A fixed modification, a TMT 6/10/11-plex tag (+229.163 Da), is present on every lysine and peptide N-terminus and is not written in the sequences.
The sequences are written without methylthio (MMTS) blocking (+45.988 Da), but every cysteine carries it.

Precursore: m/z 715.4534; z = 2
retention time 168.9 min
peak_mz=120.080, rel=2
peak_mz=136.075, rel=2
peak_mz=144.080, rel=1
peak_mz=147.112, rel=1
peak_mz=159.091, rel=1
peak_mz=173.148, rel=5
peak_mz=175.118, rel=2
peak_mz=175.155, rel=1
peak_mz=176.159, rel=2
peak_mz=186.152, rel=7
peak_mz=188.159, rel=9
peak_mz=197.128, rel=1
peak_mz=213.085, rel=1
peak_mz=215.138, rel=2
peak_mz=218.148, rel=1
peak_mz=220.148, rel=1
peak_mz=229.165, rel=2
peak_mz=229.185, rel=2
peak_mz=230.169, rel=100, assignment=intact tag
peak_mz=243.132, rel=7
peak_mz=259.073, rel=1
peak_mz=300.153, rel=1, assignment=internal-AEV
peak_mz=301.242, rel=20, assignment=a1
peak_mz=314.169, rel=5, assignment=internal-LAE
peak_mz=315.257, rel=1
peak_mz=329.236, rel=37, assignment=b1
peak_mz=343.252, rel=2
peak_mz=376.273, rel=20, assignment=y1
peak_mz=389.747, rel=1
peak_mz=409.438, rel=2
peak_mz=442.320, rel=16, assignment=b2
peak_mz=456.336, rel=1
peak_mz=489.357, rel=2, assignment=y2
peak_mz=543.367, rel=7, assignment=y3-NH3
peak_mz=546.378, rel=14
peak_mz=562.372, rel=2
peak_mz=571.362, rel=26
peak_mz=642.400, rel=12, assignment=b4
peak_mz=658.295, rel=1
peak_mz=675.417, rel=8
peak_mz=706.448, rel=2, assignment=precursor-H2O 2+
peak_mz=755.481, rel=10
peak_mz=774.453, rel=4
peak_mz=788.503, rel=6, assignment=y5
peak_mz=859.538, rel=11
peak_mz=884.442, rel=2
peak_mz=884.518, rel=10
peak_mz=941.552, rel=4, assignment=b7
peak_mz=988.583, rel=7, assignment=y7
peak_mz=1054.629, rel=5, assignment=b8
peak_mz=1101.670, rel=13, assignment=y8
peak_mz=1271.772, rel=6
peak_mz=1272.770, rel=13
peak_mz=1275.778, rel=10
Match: VLAEVEALK
Probability correct: 60%
Competing matches: VLEAVEALK (35%)

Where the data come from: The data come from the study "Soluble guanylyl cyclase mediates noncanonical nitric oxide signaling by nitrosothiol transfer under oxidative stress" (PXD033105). The study's record names Mus musculus and Rattus norvegicus. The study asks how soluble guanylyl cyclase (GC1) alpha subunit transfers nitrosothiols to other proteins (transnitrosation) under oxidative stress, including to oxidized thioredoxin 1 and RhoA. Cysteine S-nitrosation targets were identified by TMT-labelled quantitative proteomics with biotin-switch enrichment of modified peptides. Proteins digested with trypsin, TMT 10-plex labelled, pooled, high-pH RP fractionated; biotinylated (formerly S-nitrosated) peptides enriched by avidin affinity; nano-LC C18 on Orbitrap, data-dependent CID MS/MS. Cleaved with trypsin. Spectra from Q Exactive HF.